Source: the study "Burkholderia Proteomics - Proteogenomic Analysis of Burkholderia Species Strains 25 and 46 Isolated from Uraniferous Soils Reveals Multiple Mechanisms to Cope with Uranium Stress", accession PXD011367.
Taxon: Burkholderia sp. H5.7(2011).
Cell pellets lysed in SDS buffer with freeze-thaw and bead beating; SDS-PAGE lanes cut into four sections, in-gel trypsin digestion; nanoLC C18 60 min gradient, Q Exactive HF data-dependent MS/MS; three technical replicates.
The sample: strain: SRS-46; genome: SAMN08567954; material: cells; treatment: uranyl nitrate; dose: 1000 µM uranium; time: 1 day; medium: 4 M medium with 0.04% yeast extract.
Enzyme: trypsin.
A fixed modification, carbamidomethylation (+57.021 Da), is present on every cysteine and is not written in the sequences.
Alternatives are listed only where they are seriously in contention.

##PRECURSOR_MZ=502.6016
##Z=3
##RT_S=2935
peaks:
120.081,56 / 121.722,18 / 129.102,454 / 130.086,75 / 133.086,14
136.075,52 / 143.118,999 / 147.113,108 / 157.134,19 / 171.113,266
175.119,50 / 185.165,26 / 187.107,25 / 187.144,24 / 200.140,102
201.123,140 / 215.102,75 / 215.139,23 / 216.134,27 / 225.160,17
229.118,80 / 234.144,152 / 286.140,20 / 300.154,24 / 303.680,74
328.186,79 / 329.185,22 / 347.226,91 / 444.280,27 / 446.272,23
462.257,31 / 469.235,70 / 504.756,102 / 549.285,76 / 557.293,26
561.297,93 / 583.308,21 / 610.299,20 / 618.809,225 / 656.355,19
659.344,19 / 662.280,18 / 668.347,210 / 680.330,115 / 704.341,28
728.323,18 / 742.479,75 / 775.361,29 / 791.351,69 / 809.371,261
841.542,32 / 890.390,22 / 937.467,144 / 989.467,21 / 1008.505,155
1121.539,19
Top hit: GLVDIAKEMSDLSK (confidence 99%)
Molecular formula: C64H112N16O23S; Matched intensity: 85%; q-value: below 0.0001
Fragment assignments: 129.102: y1-H2O+; 130.086: y1-NH3+; 143.118: a2+; 147.113: y1+; 171.113: b2+; 187.107: VD-CO internal; 200.140: AK internal; 201.123: LS internal; 215.102: VD internal; 216.134: y2-H2O+; 229.118: DI internal; 234.144: y2+; 300.154: DIA internal; 328.186: LVD internal; 329.185: AKE internal; 347.226: y3+; 462.257: y4+; 469.235: y8++; 504.756: y9++; 549.285: y5+; 561.297: y10++; 610.299: y11-NH3++; 618.809: y11++; 659.344: y12-H2O++; 668.347: y12++; 680.330: y6+; 791.351: y7-H2O+; 809.371: y7+; 937.467: y8+; 1008.505: y9+